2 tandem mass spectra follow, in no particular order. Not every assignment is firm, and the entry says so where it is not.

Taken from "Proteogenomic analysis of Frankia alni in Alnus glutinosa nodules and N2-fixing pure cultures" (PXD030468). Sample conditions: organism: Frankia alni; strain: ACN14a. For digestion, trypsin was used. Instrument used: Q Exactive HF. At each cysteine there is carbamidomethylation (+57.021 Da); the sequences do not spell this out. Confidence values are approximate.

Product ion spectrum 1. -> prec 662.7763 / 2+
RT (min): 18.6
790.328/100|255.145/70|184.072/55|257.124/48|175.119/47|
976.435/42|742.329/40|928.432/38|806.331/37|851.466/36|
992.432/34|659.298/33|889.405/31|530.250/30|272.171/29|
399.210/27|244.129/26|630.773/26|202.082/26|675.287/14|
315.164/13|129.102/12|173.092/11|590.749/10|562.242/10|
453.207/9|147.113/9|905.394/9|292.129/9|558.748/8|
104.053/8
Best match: GSGM(+15.99)SVMEMSHR (leaning); GSGMSVM(+15.99)EMSHR (doubtful)
The doubt is over which residue is modified.
Interpreted peaks, assuming the first: 104.05 immonium M | 175.12 y1 | 184.07 b3-H2O | 202.08 b3 | 399.21 y3 | 530.25 y4 | 558.75 y10-CH4SO 2+ | 562.24 y9 2+ | 590.75 y10 2+ | 630.77 prec-CH4SO 2+ | 659.30 y5 | 790.33 y6 | 889.41 y7 | 976.44 y8

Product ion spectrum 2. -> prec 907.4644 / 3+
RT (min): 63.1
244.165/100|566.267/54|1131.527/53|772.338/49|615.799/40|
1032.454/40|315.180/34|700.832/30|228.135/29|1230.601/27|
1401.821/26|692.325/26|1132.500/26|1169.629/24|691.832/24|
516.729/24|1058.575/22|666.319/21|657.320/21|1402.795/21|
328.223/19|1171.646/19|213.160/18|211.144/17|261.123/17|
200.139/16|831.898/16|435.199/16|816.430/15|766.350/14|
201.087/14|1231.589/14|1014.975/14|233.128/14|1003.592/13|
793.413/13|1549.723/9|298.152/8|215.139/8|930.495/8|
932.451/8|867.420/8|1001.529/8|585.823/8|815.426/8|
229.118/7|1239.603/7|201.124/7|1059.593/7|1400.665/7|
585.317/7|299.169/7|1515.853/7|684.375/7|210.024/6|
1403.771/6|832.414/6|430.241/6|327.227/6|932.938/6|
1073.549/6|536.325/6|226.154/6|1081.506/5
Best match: RPASNMDPYVVTSMIAETTIIWKP (tentative); RPASNMDPYVVTSMIAETTILWKP (tentative)
I/L variants: identical fragment masses.
Interpreted peaks, assuming the first: 201.09 internal AE | 201.12 internal VT | 215.14 internal TI | 226.15 y2-H2O | 233.13 internal PY-CO | 244.17 y2 | 261.12 internal PY | 315.18 internal WK | 328.22 internal TII | 430.24 y3 | 435.20 b8 2+ | 516.73 b9 2+ | 566.27 b10 2+ | 615.80 b11 2+ | 657.32 b6 | 666.32 b12 2+ | 700.83 b13-H2O 2+ | 766.35 b14-H2O 2+ | 772.34 b7 | 831.90 b15 2+ | 867.42 b16 2+ | 1032.45 b9 | 1058.58 y9 | 1131.53 b10 | 1230.60 b11 | 1400.67 b13-H2O | 1549.72 b14